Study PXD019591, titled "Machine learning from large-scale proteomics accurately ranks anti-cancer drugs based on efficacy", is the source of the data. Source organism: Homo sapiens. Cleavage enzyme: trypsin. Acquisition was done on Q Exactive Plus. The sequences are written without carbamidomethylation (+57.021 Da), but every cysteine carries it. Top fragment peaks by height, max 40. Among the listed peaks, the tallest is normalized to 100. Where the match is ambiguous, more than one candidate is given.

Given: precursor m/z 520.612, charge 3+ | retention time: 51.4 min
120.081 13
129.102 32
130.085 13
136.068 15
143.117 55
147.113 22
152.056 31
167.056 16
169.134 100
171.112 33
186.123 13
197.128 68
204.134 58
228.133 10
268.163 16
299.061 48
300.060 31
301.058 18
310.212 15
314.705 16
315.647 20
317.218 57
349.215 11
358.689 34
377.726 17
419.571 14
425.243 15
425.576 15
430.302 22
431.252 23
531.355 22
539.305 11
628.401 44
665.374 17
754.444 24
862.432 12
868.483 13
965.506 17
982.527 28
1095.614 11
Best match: VAPVINNGS[Phospho]PTILGK
Confidence: very strong
Modified residues: phosphorylation on S9 | Calculated mass: 1558.8120 Da | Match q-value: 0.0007 | From protein: Metastasis-associated protein MTA1 (MTA1, Q13330) | Organism: Homo sapiens | Measured neutral mass: 1558.814 Da | Residues the ladder does not order: V1-A2, V4-S9, P10-T11
Peak labels: 129.102: y1-H2O; 130.085: y1-NH3; 143.117: a2; 147.113: y1; 169.134: int PV-CO; 171.112: b2; 186.123: y2-H2O; 197.128: int PV; 204.134: y2; 228.133: int IN; 268.163: b3; 310.212: int PVI; 314.705: y6^2; 317.218: y3; 349.215: y7-H3PO4^2; 377.726: y8-H3PO4^2; 430.302: y4; 628.401: y6; 754.444: y8-H3PO4; 868.483: y9-H3PO4; 982.527: y10-H3PO4; 1095.614: y11-H3PO4